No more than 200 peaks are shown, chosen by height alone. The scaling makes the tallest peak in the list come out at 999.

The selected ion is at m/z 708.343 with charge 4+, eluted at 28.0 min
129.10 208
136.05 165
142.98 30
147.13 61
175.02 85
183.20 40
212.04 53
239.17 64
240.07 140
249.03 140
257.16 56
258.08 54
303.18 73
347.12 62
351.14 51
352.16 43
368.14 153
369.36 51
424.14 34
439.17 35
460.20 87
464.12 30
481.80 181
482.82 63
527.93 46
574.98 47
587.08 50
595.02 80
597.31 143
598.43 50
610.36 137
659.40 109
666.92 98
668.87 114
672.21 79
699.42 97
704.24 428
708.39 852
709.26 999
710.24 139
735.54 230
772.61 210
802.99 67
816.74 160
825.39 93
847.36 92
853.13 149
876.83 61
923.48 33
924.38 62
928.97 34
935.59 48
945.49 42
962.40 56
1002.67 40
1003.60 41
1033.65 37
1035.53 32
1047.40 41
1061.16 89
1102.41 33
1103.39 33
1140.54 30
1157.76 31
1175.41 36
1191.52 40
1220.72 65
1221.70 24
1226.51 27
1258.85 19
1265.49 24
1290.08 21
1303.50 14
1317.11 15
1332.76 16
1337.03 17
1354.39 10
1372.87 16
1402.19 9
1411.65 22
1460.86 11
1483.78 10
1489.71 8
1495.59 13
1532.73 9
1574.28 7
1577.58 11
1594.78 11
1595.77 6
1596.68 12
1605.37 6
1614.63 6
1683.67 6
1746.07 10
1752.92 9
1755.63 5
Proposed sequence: QQQLEAENHEQYIAADHDLHIATR (high)
Modified residues: none
Molecular formula: C120H184N38O42
Intensity explained: 34%
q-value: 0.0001
Order taken from the database: Q3-E5, A6-E7, E10-Q11, A15-D16, A22-T23
Peak annotations: 735.54 (y19+++); 772.61 (y20-H2O+++ or y20-NH3+++); 129.10 (b2++); 481.80 (y8++); 136.05 (immonium Y); 368.14 (b3-NH3+); 597.31 (y5+); 240.07 (b2-NH3+); 610.36 (y11++); 666.92 (y12++); 825.39 (y7+); 1061.16 (b18++); 460.20 (y4+); 175.02 (y1+); 924.38 (b8-NH3+); 347.12 (y3+); 876.83 (y15++); 257.16 (b2+); 962.40 (y8+); 598.43 (y5+ isotope); 574.98 (y10++); 945.49 (y16++); 1003.60 (b17++); 1002.67 (y17++); 1102.41 (y19++); 923.48 (b8-H2O+); 1332.76 (y12+); 1495.59 (y13+); 1752.92 (y15+)

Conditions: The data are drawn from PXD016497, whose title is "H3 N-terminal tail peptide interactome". The origin of the sample is Xenopus laevis. Experimental condition: material: egg extract; extract: biotinylated H3.3 N-terminal tail peptide pull-down, streptavidin beads. The protease here was trypsin. Tandem mass spectra were obtained on Orbitrap Fusion by means of HCD fragmentation. Fragment masses are of low resolution, good to about 0.5 m/z.